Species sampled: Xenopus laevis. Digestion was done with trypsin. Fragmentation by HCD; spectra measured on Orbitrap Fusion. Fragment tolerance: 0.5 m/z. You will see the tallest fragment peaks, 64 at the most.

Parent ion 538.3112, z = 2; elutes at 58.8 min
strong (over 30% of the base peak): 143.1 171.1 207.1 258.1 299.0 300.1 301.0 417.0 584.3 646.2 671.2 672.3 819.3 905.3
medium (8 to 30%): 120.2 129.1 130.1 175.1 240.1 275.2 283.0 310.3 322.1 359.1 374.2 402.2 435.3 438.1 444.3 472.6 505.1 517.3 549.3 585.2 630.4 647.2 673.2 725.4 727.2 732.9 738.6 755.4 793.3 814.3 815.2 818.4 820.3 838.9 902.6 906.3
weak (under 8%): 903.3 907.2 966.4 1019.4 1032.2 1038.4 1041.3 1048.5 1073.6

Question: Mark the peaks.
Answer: 275.2 [y2], 374.2 [y3], 584.3 [y5], 671.2 [y6], 818.4 [y7], 905.3 [y8], 171.1 [b2], 258.1 [b3], 240.1 [b3-H2O], 143.1 [a2], 120.2 [immonium F], 585.2 [y5 isotope], 906.3 [y8 isotope]

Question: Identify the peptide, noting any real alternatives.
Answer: GLSFSPLVQK, 99%

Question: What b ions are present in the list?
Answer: b2 and b3.

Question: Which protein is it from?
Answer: G2 and S-phase expressed 1 L homeolog (gtse1.L, Q566H8), residues 196 to 205 (shared; other genes: 1).